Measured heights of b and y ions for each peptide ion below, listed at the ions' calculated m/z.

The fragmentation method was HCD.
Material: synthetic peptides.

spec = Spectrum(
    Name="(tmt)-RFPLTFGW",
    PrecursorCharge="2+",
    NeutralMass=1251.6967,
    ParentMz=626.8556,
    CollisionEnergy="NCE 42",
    mz=[205.0972,262.1186,372.2419,386.2713,409.1870,422.7657,496.3000,510.2347,524.8107,533.3397,630.3925,720.3715,743.4766,844.5242,991.5927,1048.6141],
    ab=[100,99,37,72,6,51,21,2,22,19,11,9,25,29,8,10],
    ion=["y1","y2","b4^2+","b1","y3","b5^2+","b6^2+","y4","b7^2+","b2","b3","y6","b4","b5","b6","b7"]
)

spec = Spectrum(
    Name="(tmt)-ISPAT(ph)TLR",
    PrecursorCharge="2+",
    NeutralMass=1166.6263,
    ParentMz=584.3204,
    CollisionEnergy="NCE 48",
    mz=[175.1190,288.2030,321.1545,343.2543,389.2507,430.2863,527.3391,598.3762],
    ab=[100,12,3,50,13,92,4,20],
    ion=["y1","y2","y5^2+","b1","y3","b2","b3","b4"]
)

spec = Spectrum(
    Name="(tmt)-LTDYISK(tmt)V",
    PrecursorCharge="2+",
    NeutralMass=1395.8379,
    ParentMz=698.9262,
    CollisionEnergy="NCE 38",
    mz=[343.2543,444.3019,475.3441,559.3289,562.3762,640.3867,675.4603,722.3922,835.4763,838.5236,922.5083,953.5505,1054.5981],
    ab=[58,14,17,100,46,20,20,41,28,45,11,13,32],
    ion=["b1","b2","y2","b3","y3","b7^2+","y4","b4","b5","y5","b6","y6","y7"]
)

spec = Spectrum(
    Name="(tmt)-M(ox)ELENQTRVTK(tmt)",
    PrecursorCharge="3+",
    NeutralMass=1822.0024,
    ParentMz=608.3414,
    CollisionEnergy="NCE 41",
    mz=[366.7501,376.2757,377.2056,417.2740,477.3234,481.3032,506.2482,538.3247,576.3918,602.8460,619.3323,624.3162,659.3880,723.9093,732.4929,748.3749,862.4178,990.4764,1075.6421,1204.6847,1247.6251,1317.7688],
    ab=[9,51,6,10,100,7,19,67,78,16,14,2,43,57,2,12,5,2,4,5,4,2],
    ion=["y4^2+","y1","b1","y5^2+","y2","y6^2+","b2","y7^2+","y3","y8^2+","b3","b8^2+","y9^2+","y10^2+","y4","b4","b5","b6","y7","y8","b8","y9"]
)

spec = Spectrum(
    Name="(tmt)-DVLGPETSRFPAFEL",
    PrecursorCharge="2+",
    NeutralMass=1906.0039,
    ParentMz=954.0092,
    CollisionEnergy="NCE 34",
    mz=[261.1445,345.1971,408.2129,444.2656,557.3496,576.3028,592.8273,614.3711,666.3615,711.4238,714.8879,723.3712,750.4064,823.9406,840.4664,879.4723,888.4619,941.5141,966.5043,1028.5461,1067.5520,1184.6472,1196.5946,1293.6473,1350.6688,1463.7529,1562.8213],
    ab=[2,100,3,71,54,11,27,29,8,1,2,4,9,11,13,3,22,4,4,3,9,1,1,14,32,17,14],
    ion=["y2","b1","y3","b2","b3","y5","b9^2+","b4","b10^2+","b5","b11^2+","y6","b12^2+","b13^2+","b6","y7","b14^2+","b7","y8","b8","y9","b9","y10","y11","y12","y13","y14"]
)

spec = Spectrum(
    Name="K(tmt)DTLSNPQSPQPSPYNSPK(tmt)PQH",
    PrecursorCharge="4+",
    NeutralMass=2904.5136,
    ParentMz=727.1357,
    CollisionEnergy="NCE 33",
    mz=[156.0768,381.1881,418.2530,444.7531,461.7690,473.2921,493.2794,494.2631,557.3087,569.3002,574.3398,598.3109,600.8247,648.8485,649.3511,673.3480,687.4238,692.3646,711.3622,740.3729,740.8909,774.4559,805.4228,835.4988,853.4466,853.9492,888.4988,896.9626,922.5308,992.5023,1009.5183,1036.5737,1113.6101,1200.6422,1296.6898,1297.6949,1480.7745],
    ab=[40,19,5,4,3,13,3,2,3,9,20,4,12,35,33,11,16,12,3,3,100,18,4,15,49,49,73,25,7,3,9,6,8,8,8,8,6],
    ion=["y1","y3","y5^2+","b6^2+","y6^2+","b2","b7^2+","y11^3+","b8^2+","y13^3+","b3","y14^3+","b9^2+","y9^2+","b10^2+","y16^3+","b4","y10^2+","y17^3+","y18^3+","y11^2+","b5","b13^2+","y5","y13^2+","b14^2+","b6","y14^2+","y6","b16^2+","y16^2+","y7","b8","b9","y9","b10","y11"]
)

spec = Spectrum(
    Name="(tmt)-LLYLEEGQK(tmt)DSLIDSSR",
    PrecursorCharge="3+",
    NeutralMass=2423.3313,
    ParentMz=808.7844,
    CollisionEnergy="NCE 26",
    mz=[175.1190,343.2543,349.1830,456.3383,619.4017,717.8911,766.9581,777.4101,782.4124,824.4716,861.5283,903.4758,924.5296,981.0716,985.0074,990.5709,1038.5851,1041.5494,1125.6171],
    ab=[9,18,91,18,9,45,9,45,27,82,18,18,9,9,18,18,100,27,9],
    ion=["y1","b1","y3","b2","b3","y11^2+","b9^2+","y7","y12^2+","b10^2+","b5","y14^2+","b12^2+","b13^2+","y15^2+","b6","b14^2+","y16^2+","b16^2+"]
)

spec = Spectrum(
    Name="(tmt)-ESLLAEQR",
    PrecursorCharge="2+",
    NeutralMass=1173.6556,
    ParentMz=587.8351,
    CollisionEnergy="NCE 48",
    mz=[175.1190,303.1775,359.2128,432.2201,446.2448,503.2572,559.3289,616.3413,672.4130,729.4254,743.4501,816.4574,872.4927],
    ab=[79,86,43,5,87,9,100,7,51,3,20,12,4],
    ion=["y1","y2","b1","y3","b2","y4","b3","y5","b4","y6","b5","y7","b6"]
)

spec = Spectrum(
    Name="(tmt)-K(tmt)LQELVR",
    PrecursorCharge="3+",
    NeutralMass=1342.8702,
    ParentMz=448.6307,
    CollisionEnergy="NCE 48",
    mz=[175.1190,274.1874,294.2177,350.7597,387.2714,414.7890,479.3103,516.3140,535.8524,587.4281,644.3726,757.4567,828.5707],
    ab=[100,12,25,31,20,61,40,7,1,5,6,9,2],
    ion=["y1","y2","b1^2+","b2^2+","y3","b3^2+","b4^2+","y4","b5^2+","b1","y5","y6","b3"]
)